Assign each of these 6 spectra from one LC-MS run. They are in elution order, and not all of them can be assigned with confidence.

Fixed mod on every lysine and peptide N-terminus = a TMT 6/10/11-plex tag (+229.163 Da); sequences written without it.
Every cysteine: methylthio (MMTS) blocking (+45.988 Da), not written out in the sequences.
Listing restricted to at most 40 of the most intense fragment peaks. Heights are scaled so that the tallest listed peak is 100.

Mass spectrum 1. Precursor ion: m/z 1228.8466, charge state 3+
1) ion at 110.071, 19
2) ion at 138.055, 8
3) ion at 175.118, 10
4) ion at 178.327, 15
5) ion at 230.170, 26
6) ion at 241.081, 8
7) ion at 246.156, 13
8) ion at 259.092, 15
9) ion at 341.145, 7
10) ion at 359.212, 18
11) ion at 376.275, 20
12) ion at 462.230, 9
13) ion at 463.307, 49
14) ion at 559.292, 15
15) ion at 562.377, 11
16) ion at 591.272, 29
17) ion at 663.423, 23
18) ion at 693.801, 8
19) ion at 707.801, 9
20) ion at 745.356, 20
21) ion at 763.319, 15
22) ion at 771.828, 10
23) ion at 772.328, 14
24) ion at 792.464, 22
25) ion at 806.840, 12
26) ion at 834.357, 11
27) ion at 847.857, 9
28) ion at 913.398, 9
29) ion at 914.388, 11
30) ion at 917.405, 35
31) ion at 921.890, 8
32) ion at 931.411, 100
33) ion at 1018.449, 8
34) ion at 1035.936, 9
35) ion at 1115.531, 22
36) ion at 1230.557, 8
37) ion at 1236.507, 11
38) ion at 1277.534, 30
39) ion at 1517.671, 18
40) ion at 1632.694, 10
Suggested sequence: EAEGEGNT[Phospho]GSDHQSTELDGTQ[Deamidated]DAIPAGDESEAR as its M+1 isotope
P(correct): 75%
Alternatives: EAEGEGN[Deamidated]T[Phospho]GSDHQSTELDGTQDAIPAGDESEAR as its M+1 isotope (10%)
From protein: Isoform 2 of Sarcalumenin (Srl, Q7TQ48-1)
Peak identities for the first candidate: 110.071 -> imm(H), 175.118 -> y1, 230.170 -> tag ion, 246.156 -> y2, 341.145 -> internal PAGD, 359.212 -> b1, 462.230 -> y4, 559.292 -> b3, 591.272 -> y5, 745.356 -> b5, 763.319 -> y7, 834.357 -> y8, 913.398 -> y9-H2O, 914.388 -> y9-NH3, 931.411 -> y9, 1115.531 -> y11, 1230.557 -> y12, 1517.671 -> y15, 1632.694 -> y16

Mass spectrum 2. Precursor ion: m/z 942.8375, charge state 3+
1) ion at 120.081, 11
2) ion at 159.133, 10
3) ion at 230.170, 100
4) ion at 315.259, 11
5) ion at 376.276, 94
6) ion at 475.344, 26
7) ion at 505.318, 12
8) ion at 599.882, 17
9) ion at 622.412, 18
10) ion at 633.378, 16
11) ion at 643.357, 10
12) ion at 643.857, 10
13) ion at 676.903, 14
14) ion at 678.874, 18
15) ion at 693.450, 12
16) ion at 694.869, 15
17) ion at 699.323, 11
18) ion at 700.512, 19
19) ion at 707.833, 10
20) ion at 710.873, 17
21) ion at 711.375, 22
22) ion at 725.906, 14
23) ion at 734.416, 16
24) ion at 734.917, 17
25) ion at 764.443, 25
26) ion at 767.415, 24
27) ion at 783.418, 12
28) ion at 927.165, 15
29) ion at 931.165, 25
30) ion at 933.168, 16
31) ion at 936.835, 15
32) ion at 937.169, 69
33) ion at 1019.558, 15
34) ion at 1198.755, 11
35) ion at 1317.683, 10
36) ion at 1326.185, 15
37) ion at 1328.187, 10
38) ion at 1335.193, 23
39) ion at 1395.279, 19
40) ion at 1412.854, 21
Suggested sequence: IKLEQQVDDLEGSLEQEK, carrying a calcium ion in place of two protons (+37.947 Da) at an undetermined site
P(correct): 40%
Alternatives: none
Peak identities: 230.170 -> tag ion, 315.259 -> a1, 376.276 -> y1, 505.318 -> y2, 599.882 -> b6++, 633.378 -> y3, 699.323 -> y10-NH3++, 700.512 -> b2, 707.833 -> y10++, 764.443 -> b9++, 936.835 -> prec-H2O+++, 937.169 -> prec-NH3+++, 1019.558 -> y7, 1198.755 -> b6, 1412.854 -> b8

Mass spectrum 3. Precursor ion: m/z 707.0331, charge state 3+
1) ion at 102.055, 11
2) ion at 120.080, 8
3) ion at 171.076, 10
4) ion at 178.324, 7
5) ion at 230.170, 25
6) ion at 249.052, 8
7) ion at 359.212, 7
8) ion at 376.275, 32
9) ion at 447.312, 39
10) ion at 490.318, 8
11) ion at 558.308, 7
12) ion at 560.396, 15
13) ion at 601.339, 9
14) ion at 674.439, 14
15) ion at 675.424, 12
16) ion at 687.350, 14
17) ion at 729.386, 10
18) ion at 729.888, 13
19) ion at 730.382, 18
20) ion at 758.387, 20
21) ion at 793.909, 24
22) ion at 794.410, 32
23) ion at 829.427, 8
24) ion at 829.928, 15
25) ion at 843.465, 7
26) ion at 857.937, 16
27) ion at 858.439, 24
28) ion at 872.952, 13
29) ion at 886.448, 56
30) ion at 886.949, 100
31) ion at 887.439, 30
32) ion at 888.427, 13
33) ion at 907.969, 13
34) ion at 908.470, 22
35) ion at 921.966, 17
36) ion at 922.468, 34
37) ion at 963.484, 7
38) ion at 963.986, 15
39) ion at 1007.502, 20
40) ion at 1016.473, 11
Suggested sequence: QAEEAEEQSNVN[Deamidated]LAK
P(correct): 30%
Alternatives: QAEEAEEQ[Deamidated]SNVNLAK (30%); QAEEAEEQSN[Deamidated]VNLAK (30%)
Localization is not certain.
Peak identities for the first candidate: 102.055 -> imm(E), 230.170 -> tag ion, 376.275 -> y1, 447.312 -> y2, 558.308 -> b3, 560.396 -> y3, 675.424 -> y4, 687.350 -> b4, 758.387 -> b5, 1016.473 -> b7

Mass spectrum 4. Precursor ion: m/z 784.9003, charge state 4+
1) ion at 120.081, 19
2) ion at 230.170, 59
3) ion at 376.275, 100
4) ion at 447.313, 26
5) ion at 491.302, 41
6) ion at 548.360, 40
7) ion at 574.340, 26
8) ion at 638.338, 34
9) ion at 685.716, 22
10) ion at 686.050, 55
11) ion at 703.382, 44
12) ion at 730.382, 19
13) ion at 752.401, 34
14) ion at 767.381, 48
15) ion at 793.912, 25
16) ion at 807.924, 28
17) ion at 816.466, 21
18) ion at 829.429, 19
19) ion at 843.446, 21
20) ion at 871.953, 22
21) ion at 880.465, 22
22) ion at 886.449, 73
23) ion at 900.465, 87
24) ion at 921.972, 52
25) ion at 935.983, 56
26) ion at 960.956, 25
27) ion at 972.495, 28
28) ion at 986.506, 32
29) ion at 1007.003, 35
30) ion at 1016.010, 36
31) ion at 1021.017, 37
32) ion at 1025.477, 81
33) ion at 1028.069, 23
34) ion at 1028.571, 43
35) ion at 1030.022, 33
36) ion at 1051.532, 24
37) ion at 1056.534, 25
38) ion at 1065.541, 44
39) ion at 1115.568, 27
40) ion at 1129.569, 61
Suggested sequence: ELEEISERLEEAGGATSVQIEM[Oxidation]NK
P(correct): 80%
Alternatives: none
Peak identities: 230.170 -> tag ion, 376.275 -> y1, 730.382 -> b4, 793.912 -> b11++, 829.429 -> b12++, 886.449 -> b14++, 921.972 -> b15++, 972.495 -> b16++, 1007.003 -> b17-H2O++, 1016.010 -> b17++, 1056.534 -> b18-H2O++, 1065.541 -> b18++, 1129.569 -> b19++

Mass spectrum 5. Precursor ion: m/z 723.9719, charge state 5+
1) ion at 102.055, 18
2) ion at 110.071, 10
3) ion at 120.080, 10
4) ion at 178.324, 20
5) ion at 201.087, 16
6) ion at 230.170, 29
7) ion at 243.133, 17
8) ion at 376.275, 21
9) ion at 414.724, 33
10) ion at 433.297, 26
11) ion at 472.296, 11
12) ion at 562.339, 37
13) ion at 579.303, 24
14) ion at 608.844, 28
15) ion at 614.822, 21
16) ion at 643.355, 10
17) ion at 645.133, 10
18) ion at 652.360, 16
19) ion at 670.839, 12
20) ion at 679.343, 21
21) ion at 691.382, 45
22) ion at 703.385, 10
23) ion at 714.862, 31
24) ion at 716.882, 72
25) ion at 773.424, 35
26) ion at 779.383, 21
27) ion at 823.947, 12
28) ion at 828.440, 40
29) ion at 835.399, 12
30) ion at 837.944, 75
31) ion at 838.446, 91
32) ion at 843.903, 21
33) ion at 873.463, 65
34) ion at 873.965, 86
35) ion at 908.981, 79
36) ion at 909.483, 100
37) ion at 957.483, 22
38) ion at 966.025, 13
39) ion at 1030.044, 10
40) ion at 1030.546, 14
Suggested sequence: Q[Deamidated]IDQEKSELQASLEEAEASLEHEEGK
P(correct): 95%
Alternatives: none
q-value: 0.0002
From protein: Myosin-4 (Myh4, Q5SX39)
Peak identities: 102.055 -> imm(E), 110.071 -> imm(H), 230.170 -> tag ion, 376.275 -> y1, 414.724 -> y5++, 433.297 -> y2, 472.296 -> b2, 562.339 -> y3, 579.303 -> y8++, 614.822 -> y9++, 679.343 -> y10++, 691.382 -> y4, 703.385 -> internal EKSE, 714.862 -> y11++, 779.383 -> y12++, 828.440 -> y5, 843.903 -> y13++, 908.981 -> b12++, 909.483 -> b12++ 13C, 957.483 -> y6, 1030.044 -> b14++, 1030.546 -> b14++ 13C

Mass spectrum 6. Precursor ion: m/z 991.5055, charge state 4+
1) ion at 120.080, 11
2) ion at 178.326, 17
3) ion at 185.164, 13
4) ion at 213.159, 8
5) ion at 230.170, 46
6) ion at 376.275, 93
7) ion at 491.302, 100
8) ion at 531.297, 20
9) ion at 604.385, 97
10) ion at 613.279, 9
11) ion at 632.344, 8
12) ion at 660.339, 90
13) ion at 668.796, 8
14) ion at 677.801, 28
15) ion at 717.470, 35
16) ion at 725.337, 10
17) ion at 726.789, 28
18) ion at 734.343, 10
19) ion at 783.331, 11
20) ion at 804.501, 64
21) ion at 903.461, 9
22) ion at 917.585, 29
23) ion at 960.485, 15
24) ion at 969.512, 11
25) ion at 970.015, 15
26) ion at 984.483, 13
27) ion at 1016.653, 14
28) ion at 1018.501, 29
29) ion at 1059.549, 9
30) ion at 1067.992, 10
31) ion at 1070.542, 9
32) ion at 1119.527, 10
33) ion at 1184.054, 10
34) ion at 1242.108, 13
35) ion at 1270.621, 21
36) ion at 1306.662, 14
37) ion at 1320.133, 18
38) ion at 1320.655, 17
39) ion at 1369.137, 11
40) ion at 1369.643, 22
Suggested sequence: ATEEPS[Phospho]GTGS[Phospho]DELIKSDQVN[Deamidated]GVLVLSLLDK
P(correct): 65%
Alternatives: ATEEPS[Phospho]GTGS[Phospho]DELIKSDQ[Deamidated]VNGVLVLSLLDK (15%); ATEEPS[Phospho]GTGS[Phospho]DELIKSDQVNGVLVLSLLDK as its M+1 isotope (10%)
The 1 Da shift has two readings: isotope or deamidation.
From protein: Caveolae-associated protein 1 (Cavin1, O54724)
Peak identities for the first candidate: 185.164 -> internal VL-CO, 213.159 -> internal VL, 230.170 -> tag ion, 376.275 -> y1, 491.302 -> y2, 531.297 -> b3, 604.385 -> y3, 632.344 -> a4, 660.339 -> b4, 717.470 -> y4, 804.501 -> y5, 917.585 -> y6, 984.483 -> b8-H3PO4, 1016.653 -> y7, 1018.501 -> b15-H3PO4++, 1119.527 -> b17-H3PO4++

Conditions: This sample is of Mus musculus origin. Experimental condition: strain: C57BL/6J; material: quadriceps muscle; extract: TiO2 phosphopeptide enrichment (acetyl-lysine flow-through); sex: female; mixed groups: young, aged, aged + Corylin, pooled reference. Peptides were generated by digestion with trypsin. The spectra were recorded on Orbitrap Fusion Lumos.